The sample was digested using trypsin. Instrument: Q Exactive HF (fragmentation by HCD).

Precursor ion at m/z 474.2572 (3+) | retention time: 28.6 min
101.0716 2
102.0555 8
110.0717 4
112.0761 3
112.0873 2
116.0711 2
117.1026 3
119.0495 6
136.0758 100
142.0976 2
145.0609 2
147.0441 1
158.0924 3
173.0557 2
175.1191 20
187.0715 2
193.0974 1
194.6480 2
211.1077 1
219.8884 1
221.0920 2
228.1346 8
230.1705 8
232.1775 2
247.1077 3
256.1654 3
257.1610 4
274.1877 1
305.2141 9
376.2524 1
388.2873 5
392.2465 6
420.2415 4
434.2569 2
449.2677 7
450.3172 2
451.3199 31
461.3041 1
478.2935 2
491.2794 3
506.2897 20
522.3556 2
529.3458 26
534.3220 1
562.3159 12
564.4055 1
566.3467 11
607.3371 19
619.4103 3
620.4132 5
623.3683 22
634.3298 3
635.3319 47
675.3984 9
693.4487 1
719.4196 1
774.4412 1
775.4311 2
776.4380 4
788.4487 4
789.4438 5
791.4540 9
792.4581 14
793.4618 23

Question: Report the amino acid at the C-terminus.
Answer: Residue: lysine (K).

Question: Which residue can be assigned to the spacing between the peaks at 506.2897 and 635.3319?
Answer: A gap of 129.0422 fits glutamate (E), residue mass 129.0426.

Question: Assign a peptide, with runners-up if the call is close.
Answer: [TMTpro]-SGGEYGDK[TMTpro] 99%

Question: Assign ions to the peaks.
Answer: 102.0555 -> immonium E, 136.0758 -> immonium Y, 145.0609 -> int GD-CO, 173.0557 -> int GD, 187.0715 -> int GE, 193.0974 -> int YG-CO, 221.0920 -> int YG, 305.2141 -> intact tag, 392.2465 -> b1, 449.2677 -> b2, 451.3199 -> y1, 478.2935 -> a3, 506.2897 -> b3, 566.3467 -> y2, 607.3371 -> a4, 623.3683 -> y3, 635.3319 -> b4

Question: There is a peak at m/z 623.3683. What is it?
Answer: It is y3 at m/z 623.3683: the last 3 residues (GDK), charge 1+.

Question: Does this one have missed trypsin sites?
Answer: No missed cleavages.

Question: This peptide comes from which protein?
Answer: Small ribosomal subunit protein eS10y (RPS10B, Q9FFS8), residues 134 to 141.